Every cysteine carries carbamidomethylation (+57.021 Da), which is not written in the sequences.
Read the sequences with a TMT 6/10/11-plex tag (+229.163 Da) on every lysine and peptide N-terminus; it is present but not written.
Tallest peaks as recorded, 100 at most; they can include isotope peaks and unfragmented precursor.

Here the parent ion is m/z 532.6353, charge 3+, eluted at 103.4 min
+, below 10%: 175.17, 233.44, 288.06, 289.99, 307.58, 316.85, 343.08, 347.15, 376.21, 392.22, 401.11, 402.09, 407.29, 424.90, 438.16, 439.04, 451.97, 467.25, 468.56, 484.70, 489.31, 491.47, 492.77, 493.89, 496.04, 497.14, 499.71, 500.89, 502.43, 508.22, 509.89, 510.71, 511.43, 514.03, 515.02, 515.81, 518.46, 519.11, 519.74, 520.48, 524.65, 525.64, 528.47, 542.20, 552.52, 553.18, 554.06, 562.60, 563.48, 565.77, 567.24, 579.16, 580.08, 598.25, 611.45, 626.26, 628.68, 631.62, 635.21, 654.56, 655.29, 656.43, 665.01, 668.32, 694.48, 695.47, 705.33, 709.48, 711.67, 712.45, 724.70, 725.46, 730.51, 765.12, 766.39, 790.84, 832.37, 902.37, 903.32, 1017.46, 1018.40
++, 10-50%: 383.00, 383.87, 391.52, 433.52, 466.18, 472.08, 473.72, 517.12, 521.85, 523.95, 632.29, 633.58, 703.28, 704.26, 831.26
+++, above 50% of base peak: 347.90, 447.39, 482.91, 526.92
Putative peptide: VHLDAQACALLR
Reliability: 99%
Precursor error: +1.5 ppm
Share of listed intensity explained: 55%
Bonds covered: 9 of 11
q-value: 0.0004
Species: Mus musculus
Order taken from the database: V1-H2, L11-R12
What each peak is: [(288.06, "y2"), (401.11, "y3"), (472.08, "y4"), (632.29, "y5"), (703.28, "y6"), (831.26, "y7"), (902.37, "y8"), (1017.46, "y9"), (466.18, "b2"), (347.90, "b4^2"), (447.39, "b6^2"), (482.91, "b7^2"), (598.25, "b9^2"), (473.72, "b7-18^2"), (438.16, "a2 or b6-18^2"), (526.92, "parent-18^3"), (467.25, "b2 M+1"), (704.26, "y6 M+1"), (832.37, "y7 M+1"), (903.32, "y8 M+1")]

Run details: The study covers Homo sapiens and Mus musculus. Recorded for this sample: material: hippocampus; tmt channels: Ubqln2 knockout and wild type littermates mixed; method: TMT10-plex SPS-MS3, Orbitrap Fusion; fraction: 9. Proteolysis was carried out with trypsin. Fragmentation by CID. Fragments were measured at unit resolution, so match them within 0.5 m/z.